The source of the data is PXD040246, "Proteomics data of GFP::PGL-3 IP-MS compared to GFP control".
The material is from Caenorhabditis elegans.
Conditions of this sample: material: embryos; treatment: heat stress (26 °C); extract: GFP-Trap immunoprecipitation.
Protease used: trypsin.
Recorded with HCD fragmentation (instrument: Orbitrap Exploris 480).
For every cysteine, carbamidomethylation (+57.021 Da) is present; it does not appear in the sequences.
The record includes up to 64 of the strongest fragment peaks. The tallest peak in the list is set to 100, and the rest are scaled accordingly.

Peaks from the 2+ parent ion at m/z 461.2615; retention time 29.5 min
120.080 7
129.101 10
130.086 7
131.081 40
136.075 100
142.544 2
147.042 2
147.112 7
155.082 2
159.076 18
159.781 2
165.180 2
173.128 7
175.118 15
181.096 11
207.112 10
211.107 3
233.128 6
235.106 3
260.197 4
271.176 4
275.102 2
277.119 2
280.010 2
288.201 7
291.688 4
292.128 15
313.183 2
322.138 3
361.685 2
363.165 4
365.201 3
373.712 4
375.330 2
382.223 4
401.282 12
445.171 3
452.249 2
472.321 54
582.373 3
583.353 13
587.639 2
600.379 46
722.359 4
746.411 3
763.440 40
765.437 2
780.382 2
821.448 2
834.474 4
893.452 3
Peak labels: 175.118 y1, 288.201 y2, 401.282 y3, 472.321 y4, 600.379 y5, 763.440 y6, 382.223 y6++, 834.474 y7, 159.076 b2, 322.138 b3, 271.176 y2-NH3, 583.353 y5-NH3, 746.411 y6-NH3, 373.712 y6-NH3++, 131.081 a2, 452.249 p-H2O++, 207.112 int AY-CO, 235.106 int AY, 292.128 int YQ, 313.183 int QAI, 363.165 int AYQ, 136.075 Y immonium
Peptide call: SAYQAILR
Assignment confidence: 0.99
Also possible: none close
Mods: none | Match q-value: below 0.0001 | Species: Caenorhabditis elegans | Precursor neutral mass: 920.508 Da | Stretches of unproven order: none